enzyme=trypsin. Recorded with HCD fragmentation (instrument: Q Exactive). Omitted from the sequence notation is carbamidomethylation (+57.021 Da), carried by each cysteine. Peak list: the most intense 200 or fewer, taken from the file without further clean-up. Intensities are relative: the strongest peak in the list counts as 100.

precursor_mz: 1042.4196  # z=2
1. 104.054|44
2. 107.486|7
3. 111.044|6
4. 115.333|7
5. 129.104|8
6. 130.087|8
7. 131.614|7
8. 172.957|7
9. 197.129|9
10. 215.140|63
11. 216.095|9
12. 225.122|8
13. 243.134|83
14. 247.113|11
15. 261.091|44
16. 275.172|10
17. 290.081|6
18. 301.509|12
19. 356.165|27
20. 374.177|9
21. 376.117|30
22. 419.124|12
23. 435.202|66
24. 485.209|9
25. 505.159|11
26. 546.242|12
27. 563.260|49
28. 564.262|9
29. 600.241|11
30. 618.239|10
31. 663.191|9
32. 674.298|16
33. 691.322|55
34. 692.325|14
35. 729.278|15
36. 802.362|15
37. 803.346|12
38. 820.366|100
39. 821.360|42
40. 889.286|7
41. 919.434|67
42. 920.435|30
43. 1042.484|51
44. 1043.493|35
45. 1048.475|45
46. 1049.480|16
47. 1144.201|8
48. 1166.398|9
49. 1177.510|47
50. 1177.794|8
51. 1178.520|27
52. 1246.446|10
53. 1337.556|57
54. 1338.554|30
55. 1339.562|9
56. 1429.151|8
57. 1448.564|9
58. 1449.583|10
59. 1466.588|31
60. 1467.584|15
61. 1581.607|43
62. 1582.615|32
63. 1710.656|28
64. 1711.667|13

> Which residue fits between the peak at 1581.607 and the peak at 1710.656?
Delta = 129.049; match: glutamate (E) (residue mass 129.043).

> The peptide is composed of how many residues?
A total of 16 residues.

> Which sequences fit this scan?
{"ELMEDECEEVEQQCQK": "99%"}

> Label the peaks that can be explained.
imm M: 104.05
y1-H2O: 129.10
y1-NH3: 130.09
a2: 215.14
b2-H2O: 225.12
b2: 243.13
ME internal: 261.09
y2: 275.17
EC internal: 290.08
b3-H2O: 356.17
b3: 374.18
MED internal: 376.12
ECE internal: 419.12
y3: 435.20
b4-H2O: 485.21
MEDE internal: 505.16
y4-NH3: 546.24
y4: 563.26
y4 M+1: 564.26
b5-H2O: 600.24
b5: 618.24
y5-NH3: 674.30
y5: 691.32
y5 M+1: 692.33
b6-H2O: 729.28
y6-H2O: 802.36
y6-NH3: 803.35
y6: 820.37
y7: 919.43
y7 M+1: 920.44
y8: 1048.48
y8 M+1: 1049.48
y9: 1177.51
y9 M+1: 1178.52
b10-H2O: 1246.45
y10: 1337.56
y10 M+1: 1338.55
y10 M+2: 1339.56
y11-H2O: 1448.56
y11-NH3: 1449.58
y11: 1466.59
y11 M+1: 1467.58
y12: 1581.61
y12 M+1: 1582.62
y13: 1710.66
y13 M+1: 1711.67

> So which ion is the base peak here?
Peak m/z 820.366 -> y6: the last 6 residues (EQQCQK), charge 1+.

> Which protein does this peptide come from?
HEAT repeat-containing protein 1 (HEATR1, A0A8V0Y8Z0, Gallus gallus), residues 2202 to 2217.

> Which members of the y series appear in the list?
y2, y3, y4, y5, y6, y7, y8, y9, y10, y11, y12 and y13.